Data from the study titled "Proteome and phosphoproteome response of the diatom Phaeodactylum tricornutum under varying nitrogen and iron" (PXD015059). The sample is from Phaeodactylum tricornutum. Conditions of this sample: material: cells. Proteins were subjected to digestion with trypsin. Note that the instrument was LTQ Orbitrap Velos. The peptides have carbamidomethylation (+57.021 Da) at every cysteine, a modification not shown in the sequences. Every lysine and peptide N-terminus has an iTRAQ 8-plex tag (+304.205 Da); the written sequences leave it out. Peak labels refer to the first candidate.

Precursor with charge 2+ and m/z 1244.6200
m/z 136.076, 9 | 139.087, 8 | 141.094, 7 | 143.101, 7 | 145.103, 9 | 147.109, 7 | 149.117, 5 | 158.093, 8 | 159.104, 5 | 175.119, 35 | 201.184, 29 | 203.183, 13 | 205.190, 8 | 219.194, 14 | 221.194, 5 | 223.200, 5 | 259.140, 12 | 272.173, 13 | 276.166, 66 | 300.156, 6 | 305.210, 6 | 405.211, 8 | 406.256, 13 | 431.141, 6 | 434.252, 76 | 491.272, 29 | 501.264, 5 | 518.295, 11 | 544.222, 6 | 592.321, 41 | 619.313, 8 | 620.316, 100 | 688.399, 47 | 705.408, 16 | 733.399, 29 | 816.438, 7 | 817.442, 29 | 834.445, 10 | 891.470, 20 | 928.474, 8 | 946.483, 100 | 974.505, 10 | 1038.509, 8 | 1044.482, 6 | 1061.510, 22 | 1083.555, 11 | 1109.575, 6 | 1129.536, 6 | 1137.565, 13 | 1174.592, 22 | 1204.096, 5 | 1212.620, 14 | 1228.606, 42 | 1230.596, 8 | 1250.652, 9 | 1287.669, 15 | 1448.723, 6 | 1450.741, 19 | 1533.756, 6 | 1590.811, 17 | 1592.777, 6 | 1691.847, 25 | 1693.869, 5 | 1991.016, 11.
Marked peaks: 175.119 -> y1; 276.166 -> y2; 405.211 -> y3; 518.295 -> y4; 688.399 -> y6; 817.442 -> y7; 946.483 -> y8; 1061.510 -> y9; 1174.592 -> y10; 1287.669 -> y11; 1450.741 -> y12; 434.252 -> b1; 491.272 -> b2; 620.316 -> b3; 733.399 -> b4; 834.445 -> b5; 891.470 -> b6; 1038.509 -> b7; 158.093 -> y1-NH3; 259.140 -> y2-NH3; 501.264 -> y4-NH3; 928.474 -> y8-H2O; 1044.482 -> y9-NH3; 1691.847 -> y15-CH4SO; 816.438 -> b5-H2O; 974.505 -> b7-CH4SO; 1137.565 -> b8-CH4SO; 1250.652 -> b9-CH4SO; 406.256 -> a1; 592.321 -> a3; 705.408 -> a4; 1212.620 -> p-CH4SO++; 300.156 -> GEI internal; 431.141 -> DEEG internal; 136.076 -> imm(Y); 305.210 -> whole tag
Best candidate: EGEITGM[Oxidation]YLIDEEGILETR
Est. probability: 99%
Mass error: -4.1 ppm; Explained intensity: 76%; Cleavages seen: 17 of 18; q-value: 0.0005; Protein match: Photosystem II reaction center Psb28 protein (psb28, A0T0H5); Organism: Phaeodactylum tricornutum; Observed mass: 2487.225 Da; Residues whose order the peaks leave open: G14-I15